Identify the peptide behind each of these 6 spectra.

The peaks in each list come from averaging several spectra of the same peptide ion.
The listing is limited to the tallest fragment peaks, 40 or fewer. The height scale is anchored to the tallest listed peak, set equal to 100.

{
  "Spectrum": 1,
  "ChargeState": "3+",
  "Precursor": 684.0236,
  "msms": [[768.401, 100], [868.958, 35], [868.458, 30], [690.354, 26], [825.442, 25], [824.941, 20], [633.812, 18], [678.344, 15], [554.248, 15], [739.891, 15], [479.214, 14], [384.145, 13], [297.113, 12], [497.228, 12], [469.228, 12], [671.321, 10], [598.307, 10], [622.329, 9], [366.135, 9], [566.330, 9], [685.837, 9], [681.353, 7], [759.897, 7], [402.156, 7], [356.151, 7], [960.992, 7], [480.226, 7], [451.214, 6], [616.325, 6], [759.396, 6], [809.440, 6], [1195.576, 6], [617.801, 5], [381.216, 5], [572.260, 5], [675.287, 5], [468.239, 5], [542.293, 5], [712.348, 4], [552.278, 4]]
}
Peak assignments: b3-H2O 297.113 | y3 381.216 | b4-H2O 384.145 | b4 402.156 | b5-H2O 497.228 | b6-H2O 554.248 | y5 566.330 | b6 572.260 | y11++ 598.307 | y12++ 633.812 | b7 671.321 | precursor-NH3+++ 678.344 | y6 681.353 | y13++ 690.354 | y14++ 739.891 | y15-H2O++ 759.396 | y15-NH3++ 759.897 | y15++ 768.401 | y7 809.440 | y16++ 824.941 | y16++ isotope 825.442 | y17++ 868.458 | y17++ isotope 868.958 | y19++ 960.992 | y11 1195.576
Proposed peptides:
- EGQSIGVIADGVDKN(+0.98)GKPHK [0.99]

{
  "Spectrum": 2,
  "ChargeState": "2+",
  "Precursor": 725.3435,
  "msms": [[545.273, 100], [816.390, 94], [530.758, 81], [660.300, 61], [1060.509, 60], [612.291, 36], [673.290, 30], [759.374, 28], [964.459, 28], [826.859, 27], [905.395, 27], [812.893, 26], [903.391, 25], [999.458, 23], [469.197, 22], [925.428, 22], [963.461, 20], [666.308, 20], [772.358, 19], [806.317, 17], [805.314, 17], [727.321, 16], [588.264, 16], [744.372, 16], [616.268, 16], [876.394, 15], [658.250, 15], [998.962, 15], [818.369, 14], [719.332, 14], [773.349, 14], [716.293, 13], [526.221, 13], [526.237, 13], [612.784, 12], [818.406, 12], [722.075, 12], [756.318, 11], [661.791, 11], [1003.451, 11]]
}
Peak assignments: b4-H2O 469.197 | y9++ 530.758 | y4 545.273 | y10++ 612.291 | y10++ isotope 612.784 | b5-H2O 616.268 | y5 660.300 | b6-H2O 673.290 | y6 759.374 | b7-H2O 772.358 | b7-H2O isotope 773.349 | y7 816.390 | b8 905.395 | y8 963.461 | y9 1060.509
Proposed peptides:
- EPYPFGVDPSWR [0.99]

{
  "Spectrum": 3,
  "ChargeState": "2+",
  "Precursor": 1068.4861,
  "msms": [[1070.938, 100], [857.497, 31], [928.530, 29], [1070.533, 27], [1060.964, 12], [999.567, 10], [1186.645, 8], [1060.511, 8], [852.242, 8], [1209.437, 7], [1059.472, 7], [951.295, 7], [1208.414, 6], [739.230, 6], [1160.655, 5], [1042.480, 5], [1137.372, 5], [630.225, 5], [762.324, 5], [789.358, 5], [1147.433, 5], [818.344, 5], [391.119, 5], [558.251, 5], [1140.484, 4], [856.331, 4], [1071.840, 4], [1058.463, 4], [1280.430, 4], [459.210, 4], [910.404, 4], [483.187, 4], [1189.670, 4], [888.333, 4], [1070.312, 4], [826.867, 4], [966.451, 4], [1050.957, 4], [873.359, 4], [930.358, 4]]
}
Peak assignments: b7 852.242 | y8 857.497 | y9 928.530 | y10 999.567 | precursor-H2O++ 1059.472 | b10 1137.372 | b11 1208.414
Proposed peptides:
- EDDTEM(+15.99)DVDAAAPATQISIK [0.90]

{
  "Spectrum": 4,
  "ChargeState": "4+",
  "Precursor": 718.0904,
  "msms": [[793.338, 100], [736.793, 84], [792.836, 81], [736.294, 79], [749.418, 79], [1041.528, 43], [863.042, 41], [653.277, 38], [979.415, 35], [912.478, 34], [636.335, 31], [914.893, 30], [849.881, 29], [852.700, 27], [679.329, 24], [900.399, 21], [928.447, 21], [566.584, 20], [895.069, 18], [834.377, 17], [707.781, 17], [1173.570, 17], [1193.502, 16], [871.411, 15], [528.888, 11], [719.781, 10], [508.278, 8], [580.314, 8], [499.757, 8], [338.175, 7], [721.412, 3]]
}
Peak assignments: ISH internal 338.175 | b5 508.278 | y14+++ 528.888 | y15+++ 566.584 | b6 636.335 | y17+++ 653.277 | y6 679.329 | y12++ 707.781 | y13++ 736.294 | y13++ isotope 736.793 | b7 749.418 | y14++ 792.836 | y14++ isotope 793.338 | y23+++ 900.399 | b8 912.478 | y16++ 914.893 | y17++ 979.415 | b9 1041.528
Proposed peptides:
- GIISHQLYEMILGHC(+57.02)HGEDYSNPAK [0.90]

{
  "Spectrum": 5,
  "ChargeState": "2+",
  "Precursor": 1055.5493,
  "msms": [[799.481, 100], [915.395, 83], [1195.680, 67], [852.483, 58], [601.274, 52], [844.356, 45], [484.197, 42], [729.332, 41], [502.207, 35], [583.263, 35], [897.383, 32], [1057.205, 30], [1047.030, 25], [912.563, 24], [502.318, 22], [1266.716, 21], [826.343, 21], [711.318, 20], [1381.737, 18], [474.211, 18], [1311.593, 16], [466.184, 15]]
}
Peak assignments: a5 474.211 | b5-H2O 484.197 | b5 502.207 | y4 502.318 | b6-H2O 583.263 | b6 601.274 | b7-H2O 711.318 | b7 729.332 | y7 799.481 | b8-H2O 826.343 | b8 844.356 | b9-H2O 897.383 | y8 912.563 | b9 915.395 | precursor-NH3++ 1047.030 | y11 1195.680 | y12 1266.716 | b13 1311.593 | y13 1381.737
Proposed peptides:
- EGDSIVQDAPADIPSLLELK [0.90]

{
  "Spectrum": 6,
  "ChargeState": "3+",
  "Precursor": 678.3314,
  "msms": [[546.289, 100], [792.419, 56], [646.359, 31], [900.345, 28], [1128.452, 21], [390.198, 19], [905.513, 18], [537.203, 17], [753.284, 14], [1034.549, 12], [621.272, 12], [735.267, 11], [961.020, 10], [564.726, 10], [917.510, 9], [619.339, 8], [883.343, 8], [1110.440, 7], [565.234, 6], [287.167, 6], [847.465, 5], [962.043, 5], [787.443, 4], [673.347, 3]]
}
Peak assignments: y4 390.198 | b5 537.203 | y6 546.289 | b7-H2O 735.267 | b7 753.284 | y8 792.419 | b8 900.345 | y9 905.513 | y10 1034.549 | b10-H2O 1110.440 | b10 1128.452
Proposed peptides:
- FSC(+57.02)AASEFVELFVGVGASR [0.90]

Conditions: The sample was taken from Zea mays. Fragmentation by CID.